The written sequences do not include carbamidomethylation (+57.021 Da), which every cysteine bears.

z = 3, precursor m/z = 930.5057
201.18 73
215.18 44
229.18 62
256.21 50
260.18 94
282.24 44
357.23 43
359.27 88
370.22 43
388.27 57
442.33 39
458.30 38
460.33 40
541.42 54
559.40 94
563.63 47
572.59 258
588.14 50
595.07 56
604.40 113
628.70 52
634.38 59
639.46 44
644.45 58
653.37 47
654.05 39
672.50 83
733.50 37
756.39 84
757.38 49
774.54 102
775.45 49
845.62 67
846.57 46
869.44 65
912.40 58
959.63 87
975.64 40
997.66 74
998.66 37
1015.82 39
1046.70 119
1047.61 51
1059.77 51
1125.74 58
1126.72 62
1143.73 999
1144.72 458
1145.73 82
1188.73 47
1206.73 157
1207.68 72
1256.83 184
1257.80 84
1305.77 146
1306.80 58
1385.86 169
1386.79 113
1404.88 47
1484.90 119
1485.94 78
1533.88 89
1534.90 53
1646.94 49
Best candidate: MKVTVISGSSSEVVELPSNAGLTDLKK
Certainty: firm
Modifications: none
Elemental formula: C120H209N31O42S
Precursor error: +2.2 ppm
Bond coverage: 15 of 26
Protein match: Putative enoyl-CoA reductase (ENCR, Q57ZC7)
Residues: 1-27
Species: Trypanosoma brucei
Fragment matches: b2 at 260.18; b3 at 359.27; b4-18 at 442.33; b4 at 460.33; b5-18 at 541.42; b5 at 559.40; y11^2+ at 572.59; y5 at 604.40; b6 at 672.50; y7 at 774.54; y7 M+1 at 775.45; y8 at 845.62; y8 M+1 at 846.57; y9 at 959.63; y10 at 1046.70; y10 M+1 at 1047.61; y11-18 at 1125.74; y11-17 at 1126.72; y11 at 1143.73; y11 M+1 at 1144.72; b12-18 at 1188.73; b12 at 1206.73; b12 M+1 at 1207.68; y12 at 1256.83; y12 M+1 at 1257.80; b13 at 1305.77; b13 M+1 at 1306.80; y13 at 1385.86; y13 M+1 at 1386.79; b14 at 1404.88; y14 at 1484.90; y14 M+1 at 1485.94; b15 at 1533.88; b15 M+1 at 1534.90; b16 at 1646.94

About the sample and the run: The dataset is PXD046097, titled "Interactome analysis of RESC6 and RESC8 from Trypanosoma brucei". The sample derives from Trypanosoma brucei. Sample conditions: strain: procyclic form 29-13; material: mitochondrial extract; extract: streptavidin pulldown of biotinylated proteins; genotype: RESC8-TurboID, RESC14 RNAi. Proteolytic enzyme: trypsin. The instrument in this experiment was Orbitrap Fusion Lumos; ions were fragmented by HCD. MS2 resolution: low (0.5 m/z tolerance).